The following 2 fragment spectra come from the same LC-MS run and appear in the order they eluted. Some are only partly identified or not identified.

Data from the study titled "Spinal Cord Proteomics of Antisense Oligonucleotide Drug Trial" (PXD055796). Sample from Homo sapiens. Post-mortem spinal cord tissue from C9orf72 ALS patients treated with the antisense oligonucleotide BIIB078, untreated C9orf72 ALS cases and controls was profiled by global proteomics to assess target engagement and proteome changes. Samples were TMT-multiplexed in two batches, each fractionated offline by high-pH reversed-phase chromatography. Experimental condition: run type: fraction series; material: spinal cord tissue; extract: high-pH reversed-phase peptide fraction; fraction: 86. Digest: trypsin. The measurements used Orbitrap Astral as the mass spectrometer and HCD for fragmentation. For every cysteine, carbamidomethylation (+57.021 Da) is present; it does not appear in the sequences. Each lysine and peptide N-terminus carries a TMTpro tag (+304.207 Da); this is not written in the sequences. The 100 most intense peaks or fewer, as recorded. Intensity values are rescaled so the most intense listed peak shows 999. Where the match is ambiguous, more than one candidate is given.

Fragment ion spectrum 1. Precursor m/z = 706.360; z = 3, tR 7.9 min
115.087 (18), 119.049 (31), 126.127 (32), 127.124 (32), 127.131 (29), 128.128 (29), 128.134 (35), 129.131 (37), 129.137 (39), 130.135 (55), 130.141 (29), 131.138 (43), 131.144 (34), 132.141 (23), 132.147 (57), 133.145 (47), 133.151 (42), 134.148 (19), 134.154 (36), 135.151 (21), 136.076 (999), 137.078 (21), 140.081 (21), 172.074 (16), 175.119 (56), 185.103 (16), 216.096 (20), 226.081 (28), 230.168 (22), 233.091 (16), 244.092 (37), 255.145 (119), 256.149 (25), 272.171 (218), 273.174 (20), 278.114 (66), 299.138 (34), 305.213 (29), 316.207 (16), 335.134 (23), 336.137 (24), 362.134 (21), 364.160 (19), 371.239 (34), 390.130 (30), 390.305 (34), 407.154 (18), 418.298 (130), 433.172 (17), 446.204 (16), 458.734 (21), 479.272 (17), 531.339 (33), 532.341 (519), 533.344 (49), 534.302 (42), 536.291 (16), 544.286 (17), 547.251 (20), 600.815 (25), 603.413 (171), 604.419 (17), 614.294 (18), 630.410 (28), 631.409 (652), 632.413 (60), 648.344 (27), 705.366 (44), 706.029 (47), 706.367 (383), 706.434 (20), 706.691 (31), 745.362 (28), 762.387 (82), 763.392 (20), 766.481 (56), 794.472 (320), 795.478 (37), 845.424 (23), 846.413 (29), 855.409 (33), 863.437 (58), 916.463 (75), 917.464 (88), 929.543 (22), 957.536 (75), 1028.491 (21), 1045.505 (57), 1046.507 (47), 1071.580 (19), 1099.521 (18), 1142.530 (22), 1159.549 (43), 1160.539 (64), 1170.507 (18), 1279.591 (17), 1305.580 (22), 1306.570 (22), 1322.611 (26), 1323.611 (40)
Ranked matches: no confident match
Precursor neutral mass: 2116.058 Da

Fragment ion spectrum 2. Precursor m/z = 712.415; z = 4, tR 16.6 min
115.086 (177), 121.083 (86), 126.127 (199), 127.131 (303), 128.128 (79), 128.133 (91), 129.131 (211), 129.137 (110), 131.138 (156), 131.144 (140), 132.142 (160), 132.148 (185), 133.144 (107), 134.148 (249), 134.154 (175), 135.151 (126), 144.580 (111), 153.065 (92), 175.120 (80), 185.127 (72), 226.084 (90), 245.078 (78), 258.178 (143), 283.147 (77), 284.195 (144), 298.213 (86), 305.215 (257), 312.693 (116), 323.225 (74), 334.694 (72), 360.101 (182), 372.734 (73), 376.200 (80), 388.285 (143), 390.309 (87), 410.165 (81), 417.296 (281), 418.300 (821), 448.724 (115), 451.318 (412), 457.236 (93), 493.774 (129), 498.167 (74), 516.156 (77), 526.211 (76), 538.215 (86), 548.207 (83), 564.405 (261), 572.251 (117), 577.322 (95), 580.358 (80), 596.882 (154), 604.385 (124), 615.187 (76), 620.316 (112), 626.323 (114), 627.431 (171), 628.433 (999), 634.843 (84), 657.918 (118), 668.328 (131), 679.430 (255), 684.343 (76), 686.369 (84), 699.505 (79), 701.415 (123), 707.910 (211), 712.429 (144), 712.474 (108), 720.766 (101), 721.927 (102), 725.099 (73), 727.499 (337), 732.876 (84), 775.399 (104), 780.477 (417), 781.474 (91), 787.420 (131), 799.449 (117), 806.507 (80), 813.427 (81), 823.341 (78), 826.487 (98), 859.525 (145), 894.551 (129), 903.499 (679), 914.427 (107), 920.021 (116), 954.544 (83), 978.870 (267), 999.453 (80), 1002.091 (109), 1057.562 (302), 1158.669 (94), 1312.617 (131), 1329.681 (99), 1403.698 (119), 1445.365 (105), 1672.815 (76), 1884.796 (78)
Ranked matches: {"LPIVNEDDELVAIIARTDLK at M+1": 0.90}
Species: Homo sapiens | Precursor neutral mass: 2845.631 Da (M+1 peak)
Peak labels:
  451.32 y(1)
  564.41 y(2)
  679.43 y(3)
  780.48 y(4)
  418.30 b(1)
  628.43 b(3)
  727.50 b(4)
  1329.68 b(9)
  699.51 a(4)
  707.91 precursor-17^4+
  284.20 int(LVA)
  298.21 int(AII)
  360.10 int(EDD)
  668.33 int(PIVNED)
  305.22 intact tag
  126.13 tag reporter
  127.13 tag reporter
  128.13 tag reporter
  128.13 tag reporter
  129.13 tag reporter
  129.14 tag reporter
  131.14 tag reporter
  131.14 tag reporter
  132.14 tag reporter
  132.15 tag reporter
  133.14 tag reporter
  134.15 tag reporter
  134.15 tag reporter
  135.15 tag reporter
  781.47 y(4) M+1